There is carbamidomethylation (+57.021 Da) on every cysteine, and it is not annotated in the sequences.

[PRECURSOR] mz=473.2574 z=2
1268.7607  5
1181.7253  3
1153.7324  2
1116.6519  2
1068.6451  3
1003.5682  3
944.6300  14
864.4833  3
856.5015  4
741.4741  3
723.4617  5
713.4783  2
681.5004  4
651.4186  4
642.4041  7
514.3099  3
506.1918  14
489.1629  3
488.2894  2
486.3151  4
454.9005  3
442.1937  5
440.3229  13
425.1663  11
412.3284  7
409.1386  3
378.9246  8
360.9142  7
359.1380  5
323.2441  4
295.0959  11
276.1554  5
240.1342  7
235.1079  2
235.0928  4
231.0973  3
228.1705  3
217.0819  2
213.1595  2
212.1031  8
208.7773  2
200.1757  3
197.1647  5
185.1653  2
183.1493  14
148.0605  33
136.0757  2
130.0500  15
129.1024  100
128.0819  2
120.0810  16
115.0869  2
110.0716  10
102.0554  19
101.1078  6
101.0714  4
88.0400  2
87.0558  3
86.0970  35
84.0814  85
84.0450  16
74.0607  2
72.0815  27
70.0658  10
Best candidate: KVIVPNM(ox)E, 99%
Modifications: oxidation on M7; Monoisotopic mass: 944.5001 Da; Precursor error: +0.2 ppm; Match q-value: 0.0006; Taxon: Homo sapiens; Stretches of unproven order: K1-V2, I3-V4
Labelled peaks: {"70.0658": "imm P", "72.0815": "imm V", "84.0450": "imm E-H2O", "84.0814": "imm K-NH3", "86.0970": "imm L/I", "87.0558": "imm N", "101.1078": "a(1)+", "102.0554": "imm E", "130.0500": "y(1)-H2O+", "148.0605": "y(1)+", "200.1757": "a(2)+", "228.1705": "b(2)+", "231.0973": "y(2)-CH4SO+", "295.0959": "y(2)+", "323.2441": "b(3)-H2O+", "359.1380": "internal-PNM(ox)", "409.1386": "y(3)+", "412.3284": "a(4)+", "440.3229": "b(4)+", "442.1937": "y(4)-CH4SO+", "489.1629": "y(4)-NH3+", "506.1918": "y(4)+", "651.4186": "b(6)+"}

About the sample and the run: Sample organism: Homo sapiens. The study maps phosphorylation sites on recombinant human Sgk3 kinase purified from two expression hosts, insect Sf9 cells and human HEK 293T cells, to check stimulation loop, turn motif and hydrophobic motif phosphorylation. Each purified protein was digested with GluC and analysed by LC-MS/MS. Sample conditions: strain: HEK 293T cells (expression host); material: purified recombinant Sgk3 protein; extract: GluC digest. Peptides were generated by digestion with Glu-C. MS used: Q Exactive. These are deconvoluted peaks, so an ion of higher charge, the precursor included, can appear at its 1+ m/z.